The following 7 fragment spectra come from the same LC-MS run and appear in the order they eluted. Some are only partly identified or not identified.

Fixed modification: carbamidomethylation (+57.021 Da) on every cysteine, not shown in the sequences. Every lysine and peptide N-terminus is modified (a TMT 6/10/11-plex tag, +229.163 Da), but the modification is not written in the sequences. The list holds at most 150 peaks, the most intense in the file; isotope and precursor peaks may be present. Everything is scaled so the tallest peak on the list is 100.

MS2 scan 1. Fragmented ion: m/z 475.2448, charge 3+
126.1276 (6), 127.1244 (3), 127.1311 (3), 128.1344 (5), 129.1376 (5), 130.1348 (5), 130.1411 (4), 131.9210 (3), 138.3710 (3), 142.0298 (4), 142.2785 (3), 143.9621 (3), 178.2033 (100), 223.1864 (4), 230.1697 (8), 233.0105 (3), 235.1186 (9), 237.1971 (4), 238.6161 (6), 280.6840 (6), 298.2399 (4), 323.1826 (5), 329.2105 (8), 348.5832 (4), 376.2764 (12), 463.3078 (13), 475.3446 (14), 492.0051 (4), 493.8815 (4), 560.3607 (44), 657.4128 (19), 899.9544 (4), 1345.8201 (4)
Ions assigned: none
Proposed sequence: unassigned

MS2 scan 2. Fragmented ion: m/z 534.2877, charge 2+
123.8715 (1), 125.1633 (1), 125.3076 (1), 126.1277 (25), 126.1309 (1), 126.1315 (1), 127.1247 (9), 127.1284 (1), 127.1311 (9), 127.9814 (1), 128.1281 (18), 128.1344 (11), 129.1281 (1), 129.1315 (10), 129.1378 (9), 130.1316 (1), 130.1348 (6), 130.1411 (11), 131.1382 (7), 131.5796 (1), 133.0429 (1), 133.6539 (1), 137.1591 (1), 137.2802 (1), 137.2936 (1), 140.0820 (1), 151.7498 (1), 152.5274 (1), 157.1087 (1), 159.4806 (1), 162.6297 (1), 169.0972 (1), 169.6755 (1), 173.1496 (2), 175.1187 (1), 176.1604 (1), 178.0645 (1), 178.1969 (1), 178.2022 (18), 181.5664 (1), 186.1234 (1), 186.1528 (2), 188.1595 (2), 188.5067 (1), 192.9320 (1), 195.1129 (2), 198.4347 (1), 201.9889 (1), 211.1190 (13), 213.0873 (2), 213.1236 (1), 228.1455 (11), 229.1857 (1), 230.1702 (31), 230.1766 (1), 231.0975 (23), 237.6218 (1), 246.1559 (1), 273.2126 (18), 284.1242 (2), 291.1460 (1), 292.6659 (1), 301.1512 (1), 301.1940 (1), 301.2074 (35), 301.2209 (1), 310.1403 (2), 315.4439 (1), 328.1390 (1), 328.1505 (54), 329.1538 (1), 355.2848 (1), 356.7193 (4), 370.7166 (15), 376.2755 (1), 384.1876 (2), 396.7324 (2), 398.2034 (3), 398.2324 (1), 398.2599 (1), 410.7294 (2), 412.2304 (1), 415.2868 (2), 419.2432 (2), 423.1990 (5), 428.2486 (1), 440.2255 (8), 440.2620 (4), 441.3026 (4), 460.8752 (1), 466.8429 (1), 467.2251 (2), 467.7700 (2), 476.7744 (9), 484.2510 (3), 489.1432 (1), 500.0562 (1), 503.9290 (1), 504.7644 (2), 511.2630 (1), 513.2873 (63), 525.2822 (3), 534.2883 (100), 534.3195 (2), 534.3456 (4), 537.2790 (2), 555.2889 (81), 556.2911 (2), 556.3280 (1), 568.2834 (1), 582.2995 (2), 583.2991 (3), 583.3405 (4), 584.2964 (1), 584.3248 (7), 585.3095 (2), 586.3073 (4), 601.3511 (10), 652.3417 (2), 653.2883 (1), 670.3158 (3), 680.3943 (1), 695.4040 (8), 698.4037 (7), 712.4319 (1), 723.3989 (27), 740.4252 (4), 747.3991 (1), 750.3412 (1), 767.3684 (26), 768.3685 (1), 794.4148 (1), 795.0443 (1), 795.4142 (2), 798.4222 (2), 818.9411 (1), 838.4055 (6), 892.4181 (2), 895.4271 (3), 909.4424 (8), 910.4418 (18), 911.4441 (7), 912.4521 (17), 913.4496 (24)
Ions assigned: [(231.0975, "y_2"), (328.1505, "y_3"), (484.2510, "y_4"), (555.2889, "y_5"), (670.3158, "y_6"), (767.3684, "y_7"), (384.1876, "y_7(2+)"), (301.2074, "b_1"), (398.2599, "b_2"), (513.2873, "b_3"), (584.3248, "b_4"), (740.4252, "b_5"), (370.7166, "b_5(2+)"), (419.2432, "b_6(2+)"), (467.7700, "b_7(2+)"), (213.0873, "y_2-H2O"), (310.1403, "y_3-H2O"), (467.2251, "y_4-NH3"), (537.2790, "y_5-H2O"), (653.2883, "y_6-NH3"), (750.3412, "y_7-NH3"), (723.3989, "b_5-NH3"), (410.7294, "b_6-NH3(2+)"), (273.2126, "a_1"), (556.3280, "a_4"), (712.4319, "a_5"), (525.2822, "precursor-H2O(2+)"), (534.2883, "precursor(2+)"), (195.1129, "internal PP"), (228.1455, "internal AR"), (284.1242, "internal PDA"), (440.2255, "internal PDAR"), (230.1702, "tag ion"), (126.1277, "reporter"), (126.1309, "reporter"), (126.1315, "reporter"), (127.1247, "reporter"), (127.1284, "reporter"), (127.1311, "reporter"), (128.1281, "reporter"), (128.1344, "reporter"), (129.1281, "reporter"), (129.1315, "reporter"), (129.1378, "reporter"), (130.1316, "reporter"), (130.1348, "reporter"), (130.1411, "reporter"), (131.1382, "reporter"), (329.1538, "y_3 iso1"), (556.2911, "y_5 iso1"), (768.3685, "y_7 iso1")]
Proposed sequence: APDARPPD
Estimated probability: 0.99

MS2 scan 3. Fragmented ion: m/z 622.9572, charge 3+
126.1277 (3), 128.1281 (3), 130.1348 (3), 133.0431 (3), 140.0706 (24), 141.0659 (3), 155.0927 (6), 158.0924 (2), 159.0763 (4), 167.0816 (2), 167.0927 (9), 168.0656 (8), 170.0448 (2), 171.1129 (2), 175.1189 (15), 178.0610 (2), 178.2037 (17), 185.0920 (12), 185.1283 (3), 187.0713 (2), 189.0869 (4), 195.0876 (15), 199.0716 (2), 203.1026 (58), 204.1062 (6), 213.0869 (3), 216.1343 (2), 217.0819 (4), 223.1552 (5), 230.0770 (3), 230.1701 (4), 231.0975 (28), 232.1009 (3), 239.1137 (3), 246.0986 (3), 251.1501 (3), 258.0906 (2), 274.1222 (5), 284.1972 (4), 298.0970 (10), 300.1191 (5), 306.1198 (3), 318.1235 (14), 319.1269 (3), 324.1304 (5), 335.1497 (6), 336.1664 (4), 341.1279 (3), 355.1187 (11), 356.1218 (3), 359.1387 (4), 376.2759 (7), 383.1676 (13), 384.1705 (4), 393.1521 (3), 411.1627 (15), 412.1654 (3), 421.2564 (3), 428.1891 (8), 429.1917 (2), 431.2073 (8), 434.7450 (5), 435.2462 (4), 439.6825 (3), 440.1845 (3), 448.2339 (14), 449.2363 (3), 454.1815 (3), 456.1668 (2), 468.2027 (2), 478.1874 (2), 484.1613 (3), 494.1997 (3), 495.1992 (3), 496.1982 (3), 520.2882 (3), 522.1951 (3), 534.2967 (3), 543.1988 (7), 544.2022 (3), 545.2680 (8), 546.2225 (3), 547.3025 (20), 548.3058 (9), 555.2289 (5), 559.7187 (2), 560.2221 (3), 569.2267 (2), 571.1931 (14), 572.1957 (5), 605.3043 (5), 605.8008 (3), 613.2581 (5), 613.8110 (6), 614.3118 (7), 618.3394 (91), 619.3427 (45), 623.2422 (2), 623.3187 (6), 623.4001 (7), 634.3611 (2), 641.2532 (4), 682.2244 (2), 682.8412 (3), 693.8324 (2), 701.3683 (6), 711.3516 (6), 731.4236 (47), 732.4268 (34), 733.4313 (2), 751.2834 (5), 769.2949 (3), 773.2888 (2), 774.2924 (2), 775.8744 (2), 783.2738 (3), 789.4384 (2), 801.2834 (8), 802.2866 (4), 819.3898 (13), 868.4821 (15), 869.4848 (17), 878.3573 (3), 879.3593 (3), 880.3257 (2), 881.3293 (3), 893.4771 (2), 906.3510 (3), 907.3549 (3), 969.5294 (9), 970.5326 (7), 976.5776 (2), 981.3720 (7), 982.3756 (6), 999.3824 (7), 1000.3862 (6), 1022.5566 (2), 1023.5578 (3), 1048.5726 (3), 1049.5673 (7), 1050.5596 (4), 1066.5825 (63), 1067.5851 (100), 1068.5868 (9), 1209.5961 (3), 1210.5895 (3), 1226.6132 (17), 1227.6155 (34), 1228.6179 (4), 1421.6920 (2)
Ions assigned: none
Proposed sequence: unidentified

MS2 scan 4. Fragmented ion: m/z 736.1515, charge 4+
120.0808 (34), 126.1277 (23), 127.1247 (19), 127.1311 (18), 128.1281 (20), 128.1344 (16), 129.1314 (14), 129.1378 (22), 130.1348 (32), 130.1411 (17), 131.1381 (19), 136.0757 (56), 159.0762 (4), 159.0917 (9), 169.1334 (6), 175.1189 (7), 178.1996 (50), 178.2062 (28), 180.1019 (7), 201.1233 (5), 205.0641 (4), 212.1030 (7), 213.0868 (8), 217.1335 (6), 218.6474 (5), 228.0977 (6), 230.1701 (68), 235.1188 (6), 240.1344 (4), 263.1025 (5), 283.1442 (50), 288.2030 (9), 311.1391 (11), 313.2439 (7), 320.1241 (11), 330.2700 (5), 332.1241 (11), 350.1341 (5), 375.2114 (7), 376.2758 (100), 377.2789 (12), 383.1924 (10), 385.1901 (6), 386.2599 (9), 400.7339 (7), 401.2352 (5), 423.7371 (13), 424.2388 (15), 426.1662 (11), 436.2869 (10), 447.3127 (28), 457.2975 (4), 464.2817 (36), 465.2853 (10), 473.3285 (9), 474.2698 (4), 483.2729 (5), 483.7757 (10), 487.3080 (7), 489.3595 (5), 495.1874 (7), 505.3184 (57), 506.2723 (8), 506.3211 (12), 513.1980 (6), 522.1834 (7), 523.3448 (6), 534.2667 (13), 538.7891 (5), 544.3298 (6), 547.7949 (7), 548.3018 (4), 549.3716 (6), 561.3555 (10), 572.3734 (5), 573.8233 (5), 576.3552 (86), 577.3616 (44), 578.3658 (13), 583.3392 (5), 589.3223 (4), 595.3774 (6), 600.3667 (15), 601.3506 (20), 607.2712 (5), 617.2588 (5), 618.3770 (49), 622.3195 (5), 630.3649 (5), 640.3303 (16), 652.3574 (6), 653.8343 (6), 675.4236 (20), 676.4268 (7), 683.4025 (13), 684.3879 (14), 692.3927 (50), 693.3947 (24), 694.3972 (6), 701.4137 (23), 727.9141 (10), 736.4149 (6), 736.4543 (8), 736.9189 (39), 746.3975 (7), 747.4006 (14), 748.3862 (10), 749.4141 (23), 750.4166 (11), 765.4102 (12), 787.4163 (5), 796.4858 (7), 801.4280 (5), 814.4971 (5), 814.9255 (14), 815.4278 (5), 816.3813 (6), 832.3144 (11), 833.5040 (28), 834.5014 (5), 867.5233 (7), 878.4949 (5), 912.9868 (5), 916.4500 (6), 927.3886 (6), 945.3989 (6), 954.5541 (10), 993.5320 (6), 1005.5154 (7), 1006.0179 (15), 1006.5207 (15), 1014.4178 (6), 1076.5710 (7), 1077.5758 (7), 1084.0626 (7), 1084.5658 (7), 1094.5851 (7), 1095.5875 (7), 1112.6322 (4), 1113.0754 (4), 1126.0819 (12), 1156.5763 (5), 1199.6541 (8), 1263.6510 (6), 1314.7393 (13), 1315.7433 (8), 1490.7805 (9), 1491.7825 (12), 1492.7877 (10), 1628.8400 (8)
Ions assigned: none
Proposed sequence: no reliable match

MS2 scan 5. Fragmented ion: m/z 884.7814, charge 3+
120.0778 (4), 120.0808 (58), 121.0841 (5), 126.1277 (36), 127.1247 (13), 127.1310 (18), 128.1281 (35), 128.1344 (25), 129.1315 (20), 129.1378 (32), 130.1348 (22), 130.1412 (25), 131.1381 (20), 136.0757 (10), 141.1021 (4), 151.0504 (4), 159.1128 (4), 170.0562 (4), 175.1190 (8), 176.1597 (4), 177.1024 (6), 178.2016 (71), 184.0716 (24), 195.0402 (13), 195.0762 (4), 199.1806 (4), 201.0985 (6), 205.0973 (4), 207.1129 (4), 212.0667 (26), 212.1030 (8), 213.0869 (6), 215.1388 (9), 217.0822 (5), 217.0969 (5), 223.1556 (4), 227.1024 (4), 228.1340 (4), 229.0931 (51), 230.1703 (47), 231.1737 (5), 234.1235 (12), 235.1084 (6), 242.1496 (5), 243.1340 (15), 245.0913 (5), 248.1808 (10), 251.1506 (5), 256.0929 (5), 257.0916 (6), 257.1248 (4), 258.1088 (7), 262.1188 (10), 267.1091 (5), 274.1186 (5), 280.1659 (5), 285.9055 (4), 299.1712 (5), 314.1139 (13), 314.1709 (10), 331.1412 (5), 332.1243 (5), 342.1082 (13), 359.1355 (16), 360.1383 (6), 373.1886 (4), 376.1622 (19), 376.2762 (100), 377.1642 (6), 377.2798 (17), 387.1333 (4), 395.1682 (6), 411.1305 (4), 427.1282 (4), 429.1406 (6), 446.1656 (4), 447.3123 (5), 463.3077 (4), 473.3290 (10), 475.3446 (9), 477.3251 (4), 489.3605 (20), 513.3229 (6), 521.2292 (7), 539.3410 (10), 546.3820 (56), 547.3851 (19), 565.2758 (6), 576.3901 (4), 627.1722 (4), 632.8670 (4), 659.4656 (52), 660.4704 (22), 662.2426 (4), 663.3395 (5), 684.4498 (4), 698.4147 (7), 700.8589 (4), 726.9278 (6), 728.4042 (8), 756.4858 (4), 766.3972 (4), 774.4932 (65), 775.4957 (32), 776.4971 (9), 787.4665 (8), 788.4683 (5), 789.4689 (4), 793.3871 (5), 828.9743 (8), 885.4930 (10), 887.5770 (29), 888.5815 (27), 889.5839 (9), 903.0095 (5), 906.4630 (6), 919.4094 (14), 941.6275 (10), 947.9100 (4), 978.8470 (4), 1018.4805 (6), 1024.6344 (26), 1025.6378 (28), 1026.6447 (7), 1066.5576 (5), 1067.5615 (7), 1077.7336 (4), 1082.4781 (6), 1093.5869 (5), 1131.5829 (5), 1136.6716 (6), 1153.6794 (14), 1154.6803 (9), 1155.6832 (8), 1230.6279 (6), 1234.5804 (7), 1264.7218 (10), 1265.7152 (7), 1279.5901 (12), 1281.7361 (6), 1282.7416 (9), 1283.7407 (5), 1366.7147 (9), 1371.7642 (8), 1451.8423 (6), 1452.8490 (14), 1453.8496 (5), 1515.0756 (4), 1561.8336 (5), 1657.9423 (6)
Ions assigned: none
Proposed sequence: unassigned

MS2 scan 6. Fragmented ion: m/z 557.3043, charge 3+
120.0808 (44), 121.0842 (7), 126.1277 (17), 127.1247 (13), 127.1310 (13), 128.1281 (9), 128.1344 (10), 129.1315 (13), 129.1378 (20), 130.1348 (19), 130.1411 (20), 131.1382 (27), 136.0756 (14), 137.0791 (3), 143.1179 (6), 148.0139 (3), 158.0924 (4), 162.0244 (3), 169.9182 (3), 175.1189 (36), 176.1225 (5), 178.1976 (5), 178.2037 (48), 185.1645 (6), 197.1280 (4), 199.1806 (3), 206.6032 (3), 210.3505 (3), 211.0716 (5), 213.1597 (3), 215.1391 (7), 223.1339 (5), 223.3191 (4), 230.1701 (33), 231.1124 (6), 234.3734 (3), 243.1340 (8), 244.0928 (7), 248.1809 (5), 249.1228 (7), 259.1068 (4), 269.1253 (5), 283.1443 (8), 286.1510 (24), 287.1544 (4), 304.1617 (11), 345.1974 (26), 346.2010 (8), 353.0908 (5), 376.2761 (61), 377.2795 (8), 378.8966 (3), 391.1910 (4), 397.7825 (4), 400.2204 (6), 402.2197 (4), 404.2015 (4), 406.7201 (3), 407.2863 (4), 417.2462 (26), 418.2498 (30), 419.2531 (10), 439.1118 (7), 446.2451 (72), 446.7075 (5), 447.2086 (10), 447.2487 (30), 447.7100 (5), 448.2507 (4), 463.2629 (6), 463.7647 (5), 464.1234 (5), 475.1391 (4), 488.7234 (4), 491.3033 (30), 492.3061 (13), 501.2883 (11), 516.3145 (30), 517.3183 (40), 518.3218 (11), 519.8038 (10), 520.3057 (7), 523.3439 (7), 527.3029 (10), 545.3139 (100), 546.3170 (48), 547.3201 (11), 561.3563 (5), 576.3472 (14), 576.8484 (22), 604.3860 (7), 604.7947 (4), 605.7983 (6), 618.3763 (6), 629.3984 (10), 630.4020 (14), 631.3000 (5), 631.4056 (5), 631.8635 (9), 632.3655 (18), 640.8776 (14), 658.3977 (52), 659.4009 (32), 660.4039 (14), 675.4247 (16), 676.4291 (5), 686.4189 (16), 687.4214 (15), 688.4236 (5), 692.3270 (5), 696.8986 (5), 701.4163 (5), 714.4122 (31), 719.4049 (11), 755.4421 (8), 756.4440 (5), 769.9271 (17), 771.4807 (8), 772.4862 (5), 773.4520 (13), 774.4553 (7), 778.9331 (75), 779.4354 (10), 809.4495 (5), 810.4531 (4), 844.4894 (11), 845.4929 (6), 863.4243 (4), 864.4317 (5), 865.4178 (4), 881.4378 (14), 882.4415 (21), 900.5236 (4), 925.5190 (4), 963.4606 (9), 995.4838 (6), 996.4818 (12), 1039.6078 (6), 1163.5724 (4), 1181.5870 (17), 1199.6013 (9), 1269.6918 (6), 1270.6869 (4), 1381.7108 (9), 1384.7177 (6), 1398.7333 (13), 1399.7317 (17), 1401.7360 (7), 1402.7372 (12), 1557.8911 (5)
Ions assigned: none
Proposed sequence: no reliable match

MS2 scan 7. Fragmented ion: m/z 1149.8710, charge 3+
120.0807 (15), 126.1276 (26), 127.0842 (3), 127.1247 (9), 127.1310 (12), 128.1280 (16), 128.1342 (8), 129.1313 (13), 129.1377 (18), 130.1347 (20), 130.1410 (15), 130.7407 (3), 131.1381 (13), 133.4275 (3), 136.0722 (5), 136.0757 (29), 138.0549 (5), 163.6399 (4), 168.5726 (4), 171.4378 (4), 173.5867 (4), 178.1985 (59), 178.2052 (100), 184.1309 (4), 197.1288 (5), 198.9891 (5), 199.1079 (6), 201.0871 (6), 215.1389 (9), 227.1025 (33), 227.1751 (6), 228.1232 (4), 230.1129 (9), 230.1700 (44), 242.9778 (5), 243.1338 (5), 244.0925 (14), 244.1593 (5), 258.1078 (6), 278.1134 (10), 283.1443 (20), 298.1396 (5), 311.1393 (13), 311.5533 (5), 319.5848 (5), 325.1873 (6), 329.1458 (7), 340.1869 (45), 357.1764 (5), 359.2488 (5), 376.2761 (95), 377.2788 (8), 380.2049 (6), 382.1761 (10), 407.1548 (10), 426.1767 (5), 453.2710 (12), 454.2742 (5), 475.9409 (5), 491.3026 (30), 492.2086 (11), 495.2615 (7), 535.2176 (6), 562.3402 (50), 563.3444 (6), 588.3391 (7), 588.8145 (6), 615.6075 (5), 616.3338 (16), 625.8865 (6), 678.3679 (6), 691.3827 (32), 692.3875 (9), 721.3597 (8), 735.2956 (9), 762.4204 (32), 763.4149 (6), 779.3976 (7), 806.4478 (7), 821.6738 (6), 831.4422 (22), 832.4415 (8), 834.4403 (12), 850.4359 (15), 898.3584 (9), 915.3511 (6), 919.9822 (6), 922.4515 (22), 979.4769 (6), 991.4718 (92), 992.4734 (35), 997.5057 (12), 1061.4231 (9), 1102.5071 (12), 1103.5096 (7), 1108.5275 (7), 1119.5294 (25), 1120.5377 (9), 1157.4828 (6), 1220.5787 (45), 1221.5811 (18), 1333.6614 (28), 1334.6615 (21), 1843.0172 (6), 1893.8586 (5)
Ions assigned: none
Proposed sequence: no reliable match

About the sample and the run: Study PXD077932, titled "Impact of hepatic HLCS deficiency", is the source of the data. Sampled organism(s): Mus musculus. The digest was prepared with trypsin. The mass spectrometer used was Orbitrap Fusion Lumos, with HCD as the fragmentation method.